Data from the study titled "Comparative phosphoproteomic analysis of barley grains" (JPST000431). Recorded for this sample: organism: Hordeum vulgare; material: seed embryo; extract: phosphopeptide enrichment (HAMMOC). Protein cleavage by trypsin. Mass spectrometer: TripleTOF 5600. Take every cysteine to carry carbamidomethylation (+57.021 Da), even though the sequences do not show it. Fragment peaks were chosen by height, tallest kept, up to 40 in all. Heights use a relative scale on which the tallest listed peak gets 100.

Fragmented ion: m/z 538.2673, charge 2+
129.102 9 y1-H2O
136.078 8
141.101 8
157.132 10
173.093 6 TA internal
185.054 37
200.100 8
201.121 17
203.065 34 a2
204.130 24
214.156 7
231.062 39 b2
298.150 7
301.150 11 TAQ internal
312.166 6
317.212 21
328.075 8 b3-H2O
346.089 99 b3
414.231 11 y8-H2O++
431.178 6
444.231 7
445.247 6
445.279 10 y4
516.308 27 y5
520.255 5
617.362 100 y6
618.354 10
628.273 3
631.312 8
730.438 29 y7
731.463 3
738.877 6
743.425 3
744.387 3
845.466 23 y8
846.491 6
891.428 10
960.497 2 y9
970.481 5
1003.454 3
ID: DDDLTAQIGK
Probability: 99%
Close rivals: none close
Modifications: none
Calculated mass: 1074.5193 Da
Error: +0.7 ppm
Intensity explained: 63%
Bonds covered: 6 of 9
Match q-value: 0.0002